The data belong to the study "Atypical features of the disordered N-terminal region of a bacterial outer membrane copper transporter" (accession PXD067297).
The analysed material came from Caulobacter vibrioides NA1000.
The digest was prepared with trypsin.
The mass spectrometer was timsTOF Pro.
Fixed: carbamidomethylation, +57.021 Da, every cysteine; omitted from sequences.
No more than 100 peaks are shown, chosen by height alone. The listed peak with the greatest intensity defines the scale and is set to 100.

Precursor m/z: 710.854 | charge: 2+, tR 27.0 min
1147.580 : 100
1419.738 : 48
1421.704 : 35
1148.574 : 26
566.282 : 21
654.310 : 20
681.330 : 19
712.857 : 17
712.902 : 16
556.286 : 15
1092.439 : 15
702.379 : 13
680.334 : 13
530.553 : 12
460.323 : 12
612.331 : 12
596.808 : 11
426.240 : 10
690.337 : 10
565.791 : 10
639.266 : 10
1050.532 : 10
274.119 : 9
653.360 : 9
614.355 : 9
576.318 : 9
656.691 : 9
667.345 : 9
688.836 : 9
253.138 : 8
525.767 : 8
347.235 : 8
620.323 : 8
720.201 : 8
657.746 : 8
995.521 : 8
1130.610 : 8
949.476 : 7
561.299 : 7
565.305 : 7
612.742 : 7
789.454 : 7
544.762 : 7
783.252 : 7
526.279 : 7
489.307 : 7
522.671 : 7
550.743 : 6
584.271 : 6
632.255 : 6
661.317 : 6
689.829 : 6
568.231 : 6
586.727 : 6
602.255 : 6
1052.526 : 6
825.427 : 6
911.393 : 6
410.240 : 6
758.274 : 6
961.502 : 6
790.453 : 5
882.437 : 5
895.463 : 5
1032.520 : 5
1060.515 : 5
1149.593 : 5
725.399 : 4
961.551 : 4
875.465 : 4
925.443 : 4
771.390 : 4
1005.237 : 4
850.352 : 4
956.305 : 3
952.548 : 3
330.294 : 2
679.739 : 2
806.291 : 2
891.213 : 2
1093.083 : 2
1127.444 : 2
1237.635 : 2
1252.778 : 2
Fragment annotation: {"347.235": "y3+", "460.323": "y4+", "789.454": "y8+", "949.476": "y9+", "1050.532": "y10+", "525.767": "y10++", "1147.580": "y11+", "654.310": "y12++", "274.119": "b2+", "632.255": "b5+", "1032.520": "y10-H2O+", "565.791": "y11-NH3++", "790.453": "y8+ M+1", "1148.574": "y11+ M+1"}
Call: LCPTCGSGQLSLK
Confidence: secure
PTMs: only the fixed ones | Theoretical neutral mass: 1419.6850 Da | Backbone bonds with an ion: 7 of 12 | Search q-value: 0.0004 | Species: Caulobacter vibrioides | Order not shown by the fragments: G6-Q9, S11-K13